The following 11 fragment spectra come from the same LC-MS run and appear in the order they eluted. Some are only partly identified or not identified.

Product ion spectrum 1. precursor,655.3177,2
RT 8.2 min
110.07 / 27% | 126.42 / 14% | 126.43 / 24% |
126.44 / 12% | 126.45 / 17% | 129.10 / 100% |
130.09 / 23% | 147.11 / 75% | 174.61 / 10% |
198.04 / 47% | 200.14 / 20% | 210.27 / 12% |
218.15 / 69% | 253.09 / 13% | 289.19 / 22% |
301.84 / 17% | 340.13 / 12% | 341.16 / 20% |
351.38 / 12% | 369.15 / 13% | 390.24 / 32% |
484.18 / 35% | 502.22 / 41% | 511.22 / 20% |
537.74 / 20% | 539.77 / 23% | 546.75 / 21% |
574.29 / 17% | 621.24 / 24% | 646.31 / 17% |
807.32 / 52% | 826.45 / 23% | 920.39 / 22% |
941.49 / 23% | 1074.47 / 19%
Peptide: GSSHDHWLTAAK (confidence 0.99)
Precursor mass error: -0.2 ppm; Cleavages seen: 9 of 11; Observed mass: 1308.621 Da; Order taken from the database: G1-S3
What each peak is: 147.11 -> y1; 218.15 -> y2; 289.19 -> y3; 390.24 -> y4; 826.45 -> y7; 941.49 -> y8; 539.77 -> y9^2; 369.15 -> b4; 484.18 -> b5; 621.24 -> b6; 807.32 -> b7; 920.39 -> b8; 511.22 -> b9^2; 546.75 -> b10^2; 129.10 -> y1-18; 130.09 -> y1-17; 200.14 -> y2-18; 574.29 -> y10-18^2; 502.22 -> b9-18^2; 1074.47 -> b10-18; 537.74 -> b10-18^2; 341.16 -> a4; 646.31 -> precursor-18^2; 253.09 -> internal-HD; 340.13 -> internal-SHD; 110.07 -> immonium H

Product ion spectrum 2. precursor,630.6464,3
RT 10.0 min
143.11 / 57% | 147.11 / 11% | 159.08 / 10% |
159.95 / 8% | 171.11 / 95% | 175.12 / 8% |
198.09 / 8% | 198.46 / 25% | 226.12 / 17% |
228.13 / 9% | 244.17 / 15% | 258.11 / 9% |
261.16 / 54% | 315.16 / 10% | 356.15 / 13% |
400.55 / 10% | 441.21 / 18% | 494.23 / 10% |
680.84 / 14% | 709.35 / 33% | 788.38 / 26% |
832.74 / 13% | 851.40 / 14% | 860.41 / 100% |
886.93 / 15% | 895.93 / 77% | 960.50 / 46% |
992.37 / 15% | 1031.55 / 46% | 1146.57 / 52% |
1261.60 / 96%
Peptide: VAGSGTGVDDASNKEQINK (confidence 0.99)
Precursor mass error: +2.5 ppm; Cleavages seen: 12 of 18; Observed mass: 1888.917 Da; Order taken from the database: G5-T6, S12-I17
What each peak is: 147.11 -> y1; 261.16 -> y2; 960.50 -> y8; 1031.55 -> y9; 1146.57 -> y10; 1261.60 -> y11; 680.84 -> y12^2; 709.35 -> y13^2; 788.38 -> y15^2; 860.41 -> y17^2; 895.93 -> y18^2; 171.11 -> b2; 228.13 -> b3; 315.16 -> b4; 851.40 -> y17-18^2; 886.93 -> y18-18^2; 159.08 -> internal-GT; 258.11 -> internal-EQ

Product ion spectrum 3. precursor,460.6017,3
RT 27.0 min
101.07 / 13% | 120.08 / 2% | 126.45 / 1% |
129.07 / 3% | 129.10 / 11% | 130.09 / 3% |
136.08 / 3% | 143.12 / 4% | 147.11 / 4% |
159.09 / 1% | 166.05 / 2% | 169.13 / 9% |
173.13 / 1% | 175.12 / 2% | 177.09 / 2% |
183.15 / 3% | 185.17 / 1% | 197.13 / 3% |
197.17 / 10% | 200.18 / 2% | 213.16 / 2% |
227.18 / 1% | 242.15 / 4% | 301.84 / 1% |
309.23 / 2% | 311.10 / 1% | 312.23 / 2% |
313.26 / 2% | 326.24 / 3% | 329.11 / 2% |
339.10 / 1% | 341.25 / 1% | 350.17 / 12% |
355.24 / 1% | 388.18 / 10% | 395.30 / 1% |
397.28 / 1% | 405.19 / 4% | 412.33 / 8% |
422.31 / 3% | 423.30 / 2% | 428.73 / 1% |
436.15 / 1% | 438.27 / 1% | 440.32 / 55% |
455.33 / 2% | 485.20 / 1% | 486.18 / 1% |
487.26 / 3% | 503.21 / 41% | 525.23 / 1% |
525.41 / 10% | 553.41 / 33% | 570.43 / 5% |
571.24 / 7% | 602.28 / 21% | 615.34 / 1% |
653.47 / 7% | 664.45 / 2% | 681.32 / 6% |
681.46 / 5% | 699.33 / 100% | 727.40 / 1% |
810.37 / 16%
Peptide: KVVIIQPVDN[Ammonia-loss]GSK (confidence 0.70)
Observed mass: 1378.783 Da
What each peak is: 147.11 -> y1; 388.18 -> y4; 503.21 -> y5; 602.28 -> y6; 699.33 -> y7; 350.17 -> y7^2; 440.32 -> b4; 553.41 -> b5; 681.46 -> b6; 129.10 -> y1-18; 130.09 -> y1-17; 485.20 -> y5-18; 486.18 -> y5-17; 681.32 -> y7-18; 810.37 -> y8-17; 405.19 -> y8-18^2; 309.23 -> b3-18; 422.31 -> b4-18; 423.30 -> b4-17; 200.18 -> a2; 412.33 -> a4; 525.41 -> a5; 653.47 -> a6; 169.13 -> internal-PV-28; 185.17 -> internal-VI-28; 197.13 -> internal-PV; 213.16 -> internal-VI; 227.18 -> internal-II; 242.15 -> internal-IQ; 312.23 -> internal-VVI; 326.24 -> internal-VII; 355.24 -> internal-IIQ; 438.27 -> internal-IQPV

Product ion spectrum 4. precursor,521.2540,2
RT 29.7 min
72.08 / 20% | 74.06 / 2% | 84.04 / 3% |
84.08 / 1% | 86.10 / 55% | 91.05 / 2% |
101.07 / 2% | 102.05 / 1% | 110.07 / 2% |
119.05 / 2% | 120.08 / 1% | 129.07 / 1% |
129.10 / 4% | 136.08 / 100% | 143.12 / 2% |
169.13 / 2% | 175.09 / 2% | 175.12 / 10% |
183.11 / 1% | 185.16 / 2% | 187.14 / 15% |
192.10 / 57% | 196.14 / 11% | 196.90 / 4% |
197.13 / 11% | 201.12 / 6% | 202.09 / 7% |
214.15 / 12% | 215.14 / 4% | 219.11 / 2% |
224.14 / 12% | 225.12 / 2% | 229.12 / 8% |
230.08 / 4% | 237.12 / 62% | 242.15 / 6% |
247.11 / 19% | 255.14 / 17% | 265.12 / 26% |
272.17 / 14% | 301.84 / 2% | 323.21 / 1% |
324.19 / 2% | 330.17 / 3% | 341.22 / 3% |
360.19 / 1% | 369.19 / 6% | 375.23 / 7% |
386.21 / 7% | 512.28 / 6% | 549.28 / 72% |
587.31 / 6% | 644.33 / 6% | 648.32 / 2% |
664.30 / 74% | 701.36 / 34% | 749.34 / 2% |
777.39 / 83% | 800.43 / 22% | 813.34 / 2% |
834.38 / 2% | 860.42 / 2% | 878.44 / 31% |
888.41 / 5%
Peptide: YTIDYNPR (confidence 0.99)
Precursor mass error: +0.7 ppm; Cleavages seen: 7 of 7; Observed mass: 1040.493 Da; Order taken from the database: none
What each peak is: 175.12 -> y1; 272.17 -> y2; 386.21 -> y3; 549.28 -> y4; 664.30 -> y5; 777.39 -> y6; 878.44 -> y7; 265.12 -> b2; 255.14 -> y2-17; 369.19 -> y3-17; 860.42 -> y7-18; 247.11 -> b2-18; 360.19 -> b3-18; 237.12 -> a2; 187.14 -> internal-TI-28; 197.13 -> internal-TI-18; 201.12 -> internal-ID-28; 215.14 -> internal-TI; 229.12 -> internal-ID; 330.17 -> internal-TID; 74.06 -> immonium T; 86.10 -> immonium L/I; 136.08 -> immonium Y

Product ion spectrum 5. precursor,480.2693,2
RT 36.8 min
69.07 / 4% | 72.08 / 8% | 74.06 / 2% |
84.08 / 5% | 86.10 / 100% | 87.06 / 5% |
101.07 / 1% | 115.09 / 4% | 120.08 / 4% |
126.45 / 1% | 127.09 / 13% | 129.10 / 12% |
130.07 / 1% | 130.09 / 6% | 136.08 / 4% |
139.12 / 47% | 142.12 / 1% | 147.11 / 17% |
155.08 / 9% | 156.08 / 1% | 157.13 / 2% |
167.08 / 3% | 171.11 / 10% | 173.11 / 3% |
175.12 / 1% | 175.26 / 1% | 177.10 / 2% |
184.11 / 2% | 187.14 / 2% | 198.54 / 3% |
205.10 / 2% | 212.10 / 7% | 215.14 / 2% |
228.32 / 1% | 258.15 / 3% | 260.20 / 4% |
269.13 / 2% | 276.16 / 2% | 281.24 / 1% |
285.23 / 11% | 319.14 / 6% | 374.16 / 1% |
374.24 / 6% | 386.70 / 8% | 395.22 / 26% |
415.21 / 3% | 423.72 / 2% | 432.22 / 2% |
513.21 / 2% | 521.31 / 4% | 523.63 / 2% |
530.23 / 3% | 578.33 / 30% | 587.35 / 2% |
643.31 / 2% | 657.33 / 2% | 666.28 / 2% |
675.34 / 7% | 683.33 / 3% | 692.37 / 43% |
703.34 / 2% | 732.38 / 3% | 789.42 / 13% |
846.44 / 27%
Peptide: IGPNGFNIK (confidence 0.99)
Precursor mass error: +0.4 ppm; Cleavages seen: 8 of 8; Observed mass: 958.524 Da; Order taken from the database: none
What each peak is: 147.11 -> y1; 260.20 -> y2; 374.24 -> y3; 521.31 -> y4; 578.33 -> y5; 692.37 -> y6; 789.42 -> y7; 395.22 -> y7^2; 846.44 -> y8; 423.72 -> y8^2; 171.11 -> b2; 129.10 -> y1-18; 130.09 -> y1-17; 675.34 -> y6-17; 386.70 -> y7-17^2; 415.21 -> y8-17^2; 127.09 -> internal-GP-28; 155.08 -> internal-GP; 177.10 -> internal-GF-28; 184.11 -> internal-PN-28; 205.10 -> internal-GF; 212.10 -> internal-PN; 269.13 -> internal-GPN; 319.14 -> internal-NGF; 530.23 -> internal-PNGFN; 84.08 -> immonium K-17; 86.10 -> immonium L/I; 87.06 -> immonium N; 120.08 -> immonium F

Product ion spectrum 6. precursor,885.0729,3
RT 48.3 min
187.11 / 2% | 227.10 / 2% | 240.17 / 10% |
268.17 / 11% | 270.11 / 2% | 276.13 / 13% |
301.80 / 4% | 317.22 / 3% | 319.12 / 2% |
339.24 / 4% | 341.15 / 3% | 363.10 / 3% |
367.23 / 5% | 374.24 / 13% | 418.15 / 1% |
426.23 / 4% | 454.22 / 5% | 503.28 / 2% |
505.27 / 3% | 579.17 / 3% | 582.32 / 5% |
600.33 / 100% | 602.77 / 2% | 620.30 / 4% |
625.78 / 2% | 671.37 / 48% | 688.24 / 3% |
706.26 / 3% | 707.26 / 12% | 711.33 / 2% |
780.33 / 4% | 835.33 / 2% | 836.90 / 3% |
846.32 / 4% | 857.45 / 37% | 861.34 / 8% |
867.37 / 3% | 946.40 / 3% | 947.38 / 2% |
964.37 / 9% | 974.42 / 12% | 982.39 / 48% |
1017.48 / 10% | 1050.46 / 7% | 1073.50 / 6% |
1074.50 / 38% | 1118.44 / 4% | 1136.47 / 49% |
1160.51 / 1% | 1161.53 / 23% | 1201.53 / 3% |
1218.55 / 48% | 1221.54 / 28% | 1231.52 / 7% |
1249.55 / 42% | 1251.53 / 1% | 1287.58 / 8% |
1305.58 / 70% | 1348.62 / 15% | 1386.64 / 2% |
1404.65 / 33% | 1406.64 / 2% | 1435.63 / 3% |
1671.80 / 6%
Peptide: FQKTDC[Carbamidomethyl]SDPGIVSGSGC[Carbamidomethyl]WAPEGGIK (confidence 0.99)
Precursor mass error: +0.8 ppm; Cleavages seen: 19 of 24; Observed mass: 2652.197 Da; Order taken from the database: F1-Q2, K3-T4, P9-G10, G23-K25
What each peak is: 317.22 -> y3; 374.24 -> y4; 503.28 -> y5; 600.33 -> y6; 671.37 -> y7; 857.45 -> y8; 1017.48 -> y9; 1074.50 -> y10; 1161.53 -> y11; 1218.55 -> y12; 1305.58 -> y13; 1404.65 -> y14; 1671.80 -> y17; 276.13 -> b2; 505.27 -> b4; 620.30 -> b5; 780.33 -> b6; 867.37 -> b7; 982.39 -> b8; 1136.47 -> b10; 1249.55 -> b11; 1348.62 -> b12; 582.32 -> y6-18; 1201.53 -> y12-17; 1287.58 -> y13-18; 1386.64 -> y14-18; 964.37 -> b8-18; 187.11 -> internal-VS; 227.10 -> internal-PE; 268.17 -> internal-PGI; 270.11 -> internal-DPG; 341.15 -> internal-PEGG; 363.10 -> internal-DC[Carbamidomethyl]S; 367.23 -> internal-PGIV; 418.15 -> internal-C[Carbamidomethyl]WA

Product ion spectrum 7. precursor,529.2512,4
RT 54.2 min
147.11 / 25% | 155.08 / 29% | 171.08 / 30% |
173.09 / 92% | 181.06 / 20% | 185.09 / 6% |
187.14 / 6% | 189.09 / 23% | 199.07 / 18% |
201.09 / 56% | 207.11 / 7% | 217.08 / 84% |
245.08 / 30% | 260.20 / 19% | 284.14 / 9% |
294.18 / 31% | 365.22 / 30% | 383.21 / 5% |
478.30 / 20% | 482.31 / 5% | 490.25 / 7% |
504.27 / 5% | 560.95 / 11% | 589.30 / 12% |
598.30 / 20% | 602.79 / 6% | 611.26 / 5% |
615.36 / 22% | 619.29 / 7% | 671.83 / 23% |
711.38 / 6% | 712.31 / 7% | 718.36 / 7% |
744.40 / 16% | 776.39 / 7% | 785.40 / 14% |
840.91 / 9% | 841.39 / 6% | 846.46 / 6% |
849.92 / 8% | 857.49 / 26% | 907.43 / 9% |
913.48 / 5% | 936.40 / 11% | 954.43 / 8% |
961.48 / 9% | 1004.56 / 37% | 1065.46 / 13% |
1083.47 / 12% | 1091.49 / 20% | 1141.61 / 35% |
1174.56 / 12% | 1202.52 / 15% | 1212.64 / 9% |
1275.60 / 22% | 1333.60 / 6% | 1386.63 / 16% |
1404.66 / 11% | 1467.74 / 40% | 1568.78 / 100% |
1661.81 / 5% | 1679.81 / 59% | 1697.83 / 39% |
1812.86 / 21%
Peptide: AETDETN[Ammonia-loss]GTAHFLEHLAFK (confidence 0.65)
Observed mass: 2112.976 Da
What each peak is: 147.11 -> y1; 294.18 -> y2; 365.22 -> y3; 478.30 -> y4; 615.36 -> y5; 744.40 -> y6; 857.49 -> y7; 1004.56 -> y8; 1141.61 -> y9; 1212.64 -> y10; 1467.74 -> y13; 1568.78 -> y14; 1697.83 -> y15; 1812.86 -> y16; 201.09 -> b2; 1679.81 -> y15-18; 840.91 -> y15-17^2; 173.09 -> a2; 171.08 -> internal-TN[Ammonia-loss]-28; 181.06 -> internal-TN[Ammonia-loss]-18; 189.09 -> internal-TD-28; 199.07 -> internal-TN[Ammonia-loss]; 217.08 -> internal-TD; 245.08 -> internal-DE

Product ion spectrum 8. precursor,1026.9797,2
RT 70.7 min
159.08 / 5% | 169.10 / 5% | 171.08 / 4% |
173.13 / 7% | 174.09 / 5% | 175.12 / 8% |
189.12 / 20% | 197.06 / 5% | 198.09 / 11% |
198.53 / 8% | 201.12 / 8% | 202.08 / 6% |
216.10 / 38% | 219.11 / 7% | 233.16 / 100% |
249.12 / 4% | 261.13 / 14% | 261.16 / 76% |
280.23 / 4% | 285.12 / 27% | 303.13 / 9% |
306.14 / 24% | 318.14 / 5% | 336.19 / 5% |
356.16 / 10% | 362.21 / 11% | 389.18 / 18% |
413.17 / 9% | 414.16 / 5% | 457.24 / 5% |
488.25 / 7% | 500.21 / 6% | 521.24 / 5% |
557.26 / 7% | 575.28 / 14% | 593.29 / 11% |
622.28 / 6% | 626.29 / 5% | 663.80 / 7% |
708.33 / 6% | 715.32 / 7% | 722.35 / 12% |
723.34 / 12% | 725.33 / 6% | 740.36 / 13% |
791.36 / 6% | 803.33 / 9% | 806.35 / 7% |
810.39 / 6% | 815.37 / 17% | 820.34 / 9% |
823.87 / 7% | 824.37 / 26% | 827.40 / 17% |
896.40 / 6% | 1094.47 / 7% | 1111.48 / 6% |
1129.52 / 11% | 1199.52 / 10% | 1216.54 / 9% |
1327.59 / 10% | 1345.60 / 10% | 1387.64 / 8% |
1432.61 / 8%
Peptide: LFTSGSFSSSQSQSQSAFIG (confidence 0.90)
Precursor mass error: +0.6 ppm; Cleavages seen: 9 of 19; Observed mass: 2051.945 Da; Order taken from the database: L1-F2, S4-S6, S9-Q11, Q13-A17, I19-G20
What each peak is: 189.12 -> y2; 336.19 -> y3; 261.16 -> b2; 362.21 -> b3; 593.29 -> b6; 740.36 -> b7; 827.40 -> b8; 1129.52 -> b11; 1216.54 -> b12; 488.25 -> b5-18; 575.28 -> b6-18; 722.35 -> b7-18; 896.40 -> b9-18; 1199.52 -> b12-17; 1327.59 -> b13-17; 233.16 -> a2; 159.08 -> internal-SA; 198.09 -> internal-SQ-18; 216.10 -> internal-SQ; 219.11 -> internal-AF; 249.12 -> internal-FT; 285.12 -> internal-SSQ-18; 303.13 -> internal-SSQ; 306.14 -> internal-SAF

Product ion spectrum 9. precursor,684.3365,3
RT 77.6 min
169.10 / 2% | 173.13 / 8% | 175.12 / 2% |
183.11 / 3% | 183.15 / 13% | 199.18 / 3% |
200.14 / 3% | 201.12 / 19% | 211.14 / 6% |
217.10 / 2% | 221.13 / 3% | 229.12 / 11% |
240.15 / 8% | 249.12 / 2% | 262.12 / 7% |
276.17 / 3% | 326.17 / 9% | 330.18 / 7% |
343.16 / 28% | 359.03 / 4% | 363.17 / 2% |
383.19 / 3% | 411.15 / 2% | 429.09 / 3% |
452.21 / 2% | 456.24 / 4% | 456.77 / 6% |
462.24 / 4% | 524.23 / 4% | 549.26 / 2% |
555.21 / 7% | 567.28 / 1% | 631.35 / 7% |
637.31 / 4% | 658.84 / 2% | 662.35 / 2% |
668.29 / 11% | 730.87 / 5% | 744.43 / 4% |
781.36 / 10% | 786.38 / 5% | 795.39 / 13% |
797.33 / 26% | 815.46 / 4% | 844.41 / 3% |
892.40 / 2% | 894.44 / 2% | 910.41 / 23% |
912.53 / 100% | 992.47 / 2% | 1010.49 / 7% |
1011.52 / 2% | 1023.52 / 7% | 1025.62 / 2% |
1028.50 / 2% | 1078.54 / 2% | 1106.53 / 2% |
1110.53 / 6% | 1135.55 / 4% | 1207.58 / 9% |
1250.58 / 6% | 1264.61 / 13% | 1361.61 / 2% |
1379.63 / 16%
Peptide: VTFNPIDGPSIIIC[Glutathione]TR (confidence 0.85)
Precursor mass error: +0.6 ppm; Cleavages seen: 11 of 15; Observed mass: 2049.988 Da; Order taken from the database: V1-T2, F3-N4, P5-I6, I13-C14
What each peak is: 175.12 -> y1; 276.17 -> y2; 797.33 -> y4; 910.41 -> y5; 1110.53 -> y7; 1207.58 -> y8; 1264.61 -> y9; 1379.63 -> y10; 795.39 -> y12^2; 201.12 -> b2; 462.24 -> b4; 844.41 -> b8; 1028.50 -> b10; 892.40 -> y5-18; 1361.61 -> y10-18; 786.38 -> y12-18^2; 183.11 -> b2-18; 330.18 -> b3-18; 1010.49 -> b10-18; 173.13 -> a2; 326.17 -> internal-PID; 363.17 -> internal-TFN; 383.19 -> internal-PIDG; 567.28 -> internal-PIDGPS

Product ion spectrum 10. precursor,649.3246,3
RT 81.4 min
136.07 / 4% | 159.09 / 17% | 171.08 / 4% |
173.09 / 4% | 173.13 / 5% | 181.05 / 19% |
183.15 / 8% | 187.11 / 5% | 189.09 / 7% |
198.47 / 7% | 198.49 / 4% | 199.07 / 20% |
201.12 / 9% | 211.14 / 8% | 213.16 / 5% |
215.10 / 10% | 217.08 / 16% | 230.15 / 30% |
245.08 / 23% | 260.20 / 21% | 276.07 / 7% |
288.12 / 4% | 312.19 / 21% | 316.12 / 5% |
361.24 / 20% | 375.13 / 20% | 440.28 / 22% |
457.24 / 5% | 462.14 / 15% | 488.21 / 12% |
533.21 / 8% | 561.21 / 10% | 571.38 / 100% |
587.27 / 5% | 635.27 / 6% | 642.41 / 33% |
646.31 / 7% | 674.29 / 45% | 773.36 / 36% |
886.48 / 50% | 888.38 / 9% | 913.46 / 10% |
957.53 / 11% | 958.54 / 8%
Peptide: WC[Carbamidomethyl]DVLVDTADEAPLTKL (confidence 0.99)
Precursor mass error: +0.9 ppm; Cleavages seen: 11 of 16; Observed mass: 1944.952 Da; Order taken from the database: W1-D3, D10-E11, P13-L14, K16-L17
What each peak is: 260.20 -> y2; 361.24 -> y3; 571.38 -> y5; 642.41 -> y6; 886.48 -> y8; 957.53 -> y9; 462.14 -> b3; 561.21 -> b4; 674.29 -> b5; 773.36 -> b6; 888.38 -> b7; 533.21 -> a4; 173.09 -> internal-TA; 183.15 -> internal-PL-28; 187.11 -> internal-DV-28; 189.09 -> internal-DT-28; 199.07 -> internal-DT-18; 211.14 -> internal-PL; 215.10 -> internal-DV; 217.08 -> internal-DT; 230.15 -> internal-TK; 245.08 -> internal-DE; 276.07 -> internal-C[Carbamidomethyl]D; 288.12 -> internal-DTA; 312.19 -> internal-PLT; 316.12 -> internal-ADE; 375.13 -> internal-C[Carbamidomethyl]DV; 440.28 -> internal-PLTK; 488.21 -> internal-C[Carbamidomethyl]DVL; 159.09 -> immonium W

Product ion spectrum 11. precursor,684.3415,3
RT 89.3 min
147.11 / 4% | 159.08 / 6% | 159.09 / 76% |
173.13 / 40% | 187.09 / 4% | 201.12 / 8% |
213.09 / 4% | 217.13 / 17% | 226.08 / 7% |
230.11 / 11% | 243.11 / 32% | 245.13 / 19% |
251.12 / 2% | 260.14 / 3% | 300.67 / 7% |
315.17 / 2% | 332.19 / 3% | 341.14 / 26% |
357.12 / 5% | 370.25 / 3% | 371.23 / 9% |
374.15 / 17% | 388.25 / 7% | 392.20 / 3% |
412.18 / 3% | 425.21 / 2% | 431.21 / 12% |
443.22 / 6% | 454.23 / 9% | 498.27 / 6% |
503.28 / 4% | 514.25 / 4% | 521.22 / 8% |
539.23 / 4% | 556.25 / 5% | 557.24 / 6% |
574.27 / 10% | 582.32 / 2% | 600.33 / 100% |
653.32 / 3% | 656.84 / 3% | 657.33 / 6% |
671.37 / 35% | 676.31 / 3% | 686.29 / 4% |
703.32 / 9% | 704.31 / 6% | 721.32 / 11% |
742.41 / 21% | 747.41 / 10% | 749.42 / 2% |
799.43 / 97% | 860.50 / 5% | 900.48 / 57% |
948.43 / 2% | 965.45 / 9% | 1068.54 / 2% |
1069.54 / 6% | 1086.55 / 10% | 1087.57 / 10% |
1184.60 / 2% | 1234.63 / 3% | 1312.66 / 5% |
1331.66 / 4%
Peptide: SINQMFPFWTGAAPDQLK (confidence 0.99)
Precursor mass error: +2.2 ppm; Cleavages seen: 14 of 17; Observed mass: 2050.003 Da; Order taken from the database: S1-I2, P7-F8, Q16-L17
What each peak is: 147.11 -> y1; 388.25 -> y3; 503.28 -> y4; 600.33 -> y5; 300.67 -> y5^2; 671.37 -> y6; 742.41 -> y7; 799.43 -> y8; 900.48 -> y9; 1086.55 -> y10; 201.12 -> b2; 315.17 -> b3; 443.22 -> b4; 574.27 -> b5; 721.32 -> b6; 965.45 -> b8; 370.25 -> y3-18; 371.23 -> y3-17; 582.32 -> y5-18; 1068.54 -> y10-18; 1069.54 -> y10-17; 1312.66 -> y12-18; 656.84 -> y12-18^2; 657.33 -> y12-17^2; 425.21 -> b4-18; 556.25 -> b5-18; 557.24 -> b5-17; 703.32 -> b6-18; 704.31 -> b6-17; 948.43 -> b8-17; 173.13 -> a2; 159.08 -> internal-TG; 213.09 -> internal-PD; 217.13 -> internal-FP-28; 230.11 -> internal-TGA; 243.11 -> internal-NQ; 245.13 -> internal-FP; 341.14 -> internal-PDQ; 374.15 -> internal-NQM; 392.20 -> internal-FPF; 412.18 -> internal-APDQ; 431.21 -> internal-PFW; 454.23 -> internal-PDQL; 521.22 -> internal-NQMF; 159.09 -> immonium W

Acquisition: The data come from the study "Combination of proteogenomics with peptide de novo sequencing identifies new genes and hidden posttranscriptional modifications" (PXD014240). This one is from Sordaria macrospora. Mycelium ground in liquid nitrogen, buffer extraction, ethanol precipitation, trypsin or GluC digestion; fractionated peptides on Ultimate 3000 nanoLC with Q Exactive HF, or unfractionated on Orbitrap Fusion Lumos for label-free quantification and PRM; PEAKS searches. Experimental condition: strain: R19027 (wild type); genotype: wild type; genome: PRJNA391581; material: mycelium; time: 7 days; medium: BMM liquid medium; method: trypsin digestion, pH 8. Digestion was done with trypsin.